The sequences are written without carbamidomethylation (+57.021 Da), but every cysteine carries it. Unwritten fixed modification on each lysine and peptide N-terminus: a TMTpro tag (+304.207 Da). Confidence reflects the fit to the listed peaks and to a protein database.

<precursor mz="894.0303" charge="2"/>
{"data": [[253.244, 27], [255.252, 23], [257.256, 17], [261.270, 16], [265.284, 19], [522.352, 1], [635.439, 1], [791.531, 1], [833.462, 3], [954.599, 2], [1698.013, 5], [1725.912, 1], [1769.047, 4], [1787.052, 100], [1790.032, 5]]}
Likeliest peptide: TIAQDYGVLKA
Confidence in the match: highly likely
Lower-ranked matches: n/a
Theoretical neutral mass: 1786.0486 Da
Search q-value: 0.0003
Precursor neutral mass: 1786.046 Da
Specificity: one end was not made by the enzyme
Fragment matches:
y2: 522.352
y3: 635.439
y5: 791.531
b5: 833.462
y6: 954.599
b10: 1698.013
p: 1787.052

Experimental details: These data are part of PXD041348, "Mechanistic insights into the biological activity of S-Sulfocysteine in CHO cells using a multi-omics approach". Sample species: Cricetulus griseus. Sample details: run type: fraction series; strain: CHO-K1 GS; material: cells; extract: tryptic peptides, high pH reversed-phase fraction; fraction: fraction 3. Enzyme: trypsin. Instrument used: timsTOF Pro.